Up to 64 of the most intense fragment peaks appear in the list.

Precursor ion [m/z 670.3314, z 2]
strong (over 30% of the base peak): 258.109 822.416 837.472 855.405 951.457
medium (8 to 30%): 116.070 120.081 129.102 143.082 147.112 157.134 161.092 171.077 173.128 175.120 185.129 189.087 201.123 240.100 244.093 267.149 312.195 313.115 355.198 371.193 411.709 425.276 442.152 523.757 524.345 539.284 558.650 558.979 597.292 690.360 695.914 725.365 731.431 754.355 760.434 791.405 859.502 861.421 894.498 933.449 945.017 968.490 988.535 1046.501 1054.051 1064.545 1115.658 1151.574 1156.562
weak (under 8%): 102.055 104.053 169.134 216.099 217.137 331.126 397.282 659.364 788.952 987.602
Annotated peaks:
  147.112 y1
  539.284 y5
  725.365 y6
  822.416 y7
  411.709 y7^2
  951.457 y8
  1064.545 y9
  1151.574 y10
  189.087 b2
  129.102 y1-H2O
  933.449 y8-H2O
  171.077 b2-H2O
  258.109 b3-H2O
  371.193 b4-H2O
  597.292 b6-H2O
  161.092 a2
  102.055 immonium E
Possible sequences: {"STSIEPWGTAYK": "99%"}
Molecular formula: C61H90N14O20 | Mass error: +2.0 ppm | Matched intensity: 35% | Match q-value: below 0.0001 | From protein: TonB-dependent receptor plug (Celly_2339, F0RGV4) | Species: Cellulophaga lytica | Residues whose order the peaks leave open: S1-T2, G8-Y11
Probable second peptide in the scan: LASTITGVEM(ox)FR/2 at m/z 670.85, with y1 175.120, b2 185.129, y6 754.355, y7 855.405, y8 968.490, y10 1156.562

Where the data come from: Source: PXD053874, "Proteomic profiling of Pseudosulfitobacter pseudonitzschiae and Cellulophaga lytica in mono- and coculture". Species listed for the study: Cellulophaga lytica and Pseudosulfitobacter pseudonitzschiae. Sample conditions: material: cells from agar colonies; medium: RMAR agar (1.2% agar). Proteins were cut into peptides with trypsin. Acquired on Orbitrap Exploris 480 with HCD.